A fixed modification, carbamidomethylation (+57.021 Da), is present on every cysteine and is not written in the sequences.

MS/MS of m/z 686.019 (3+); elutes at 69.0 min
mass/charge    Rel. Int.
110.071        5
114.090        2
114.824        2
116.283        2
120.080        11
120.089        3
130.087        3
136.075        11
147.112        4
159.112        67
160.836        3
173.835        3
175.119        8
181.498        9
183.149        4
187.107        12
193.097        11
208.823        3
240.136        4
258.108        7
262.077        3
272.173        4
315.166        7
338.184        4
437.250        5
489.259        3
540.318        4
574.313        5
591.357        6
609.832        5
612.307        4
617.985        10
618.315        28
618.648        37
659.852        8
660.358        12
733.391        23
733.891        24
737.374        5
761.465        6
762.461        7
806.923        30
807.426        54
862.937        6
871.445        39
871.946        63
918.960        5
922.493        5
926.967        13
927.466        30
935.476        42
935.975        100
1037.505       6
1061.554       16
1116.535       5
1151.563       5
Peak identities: 175.119 is y1+ +R, 338.184 is y2+ +Y, 437.250 is y3+ +V, 574.313 is y4+ +H, 737.374 is y5+ +Y, 1061.554 is y8+ +PIN, 659.852 is y10++ +TR, 733.391 is y11++ +F, 806.923 is y12++ +F, 871.445 is y13++ +E, 935.476 is y14++ +Q, 187.107 is b2+ +SV, 315.166 is b3+ +Q, 862.937 is y13-NH3++, 926.967 is y14-NH3++, 159.112 is a2+, 110.071 is Imm-H, 120.080 is Imm-F, 136.075 is Imm-Y, 660.358 is y10++ iso1, 733.891 is y11++ iso1, 807.426 is y12++ iso1, 871.946 is y13++ iso1
Peptide: SVQEFFTRPINYHVYR, 99%
Modified residues: none | Intensity explained: 58% | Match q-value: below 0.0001 | Taxon: Toxoplasma gondii | Neutral mass: 2055.035 Da

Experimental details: In terms of species, the sample is from Toxoplasma gondii ME49. The sample: strain: ME49; extract: in-gel tryptic digest. The peptides result from digestion with trypsin. Acquired on Orbitrap Eclipse.